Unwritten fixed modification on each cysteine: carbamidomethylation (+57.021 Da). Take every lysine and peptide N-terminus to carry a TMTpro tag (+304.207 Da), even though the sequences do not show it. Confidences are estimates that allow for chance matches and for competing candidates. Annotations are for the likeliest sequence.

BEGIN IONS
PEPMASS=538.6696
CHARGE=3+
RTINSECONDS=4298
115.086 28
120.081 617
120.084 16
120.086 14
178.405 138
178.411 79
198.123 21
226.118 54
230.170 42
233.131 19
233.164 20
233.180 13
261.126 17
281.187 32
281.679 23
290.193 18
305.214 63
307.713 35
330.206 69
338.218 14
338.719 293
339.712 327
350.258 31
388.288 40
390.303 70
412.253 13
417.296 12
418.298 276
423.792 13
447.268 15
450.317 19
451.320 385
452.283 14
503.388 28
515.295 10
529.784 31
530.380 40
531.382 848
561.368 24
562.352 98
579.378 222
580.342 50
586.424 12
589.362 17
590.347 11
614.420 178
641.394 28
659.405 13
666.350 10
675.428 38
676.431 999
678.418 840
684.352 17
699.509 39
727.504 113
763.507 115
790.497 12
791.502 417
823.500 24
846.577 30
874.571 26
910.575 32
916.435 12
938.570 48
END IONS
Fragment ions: 451.320 is y1; 579.378 is y2; 290.193 is y2++; 676.431 is y3; 338.719 is y3++; 823.500 is y4; 412.253 is y4++; 418.298 is b1; 531.382 is b2; 678.418 is b3; 791.502 is b4; 938.570 is b5; 561.368 is y2-H2O; 562.352 is y2-NH3; 281.679 is y2-NH3++; 659.405 is y3-NH3; 330.206 is y3-NH3++; 590.347 is y7-NH3++; 614.420 is b3-CH4SO; 727.504 is b4-CH4SO; 874.571 is b5-CH4SO; 390.303 is a1; 503.388 is a2; 763.507 is a4; 910.575 is a5; 198.123 is internal-PQ-CO; 226.118 is internal-PQ; 233.131 is internal-IM[Oxidation]-CO; 261.126 is internal-IM[Oxidation]; 120.081 is Imm-F; 305.214 is tag ion
Suggested sequence: LIM[Oxidation]LFPQK
How sure: very high
Mods: oxidation on M3 | Calculated monoisotopic mass: 1612.9872 Da | Explained intensity: 83% | Bond coverage: 7 of 7 | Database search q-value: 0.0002 | Protein: Sacsin (SACS, Q9NZJ4) | Residues: 3961-3968 | Organism: Homo sapiens

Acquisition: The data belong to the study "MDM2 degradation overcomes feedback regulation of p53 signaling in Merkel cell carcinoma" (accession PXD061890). organism=Homo sapiens. Proteins were cut into peptides with trypsin. Acquired on Orbitrap Fusion Lumos with HCD.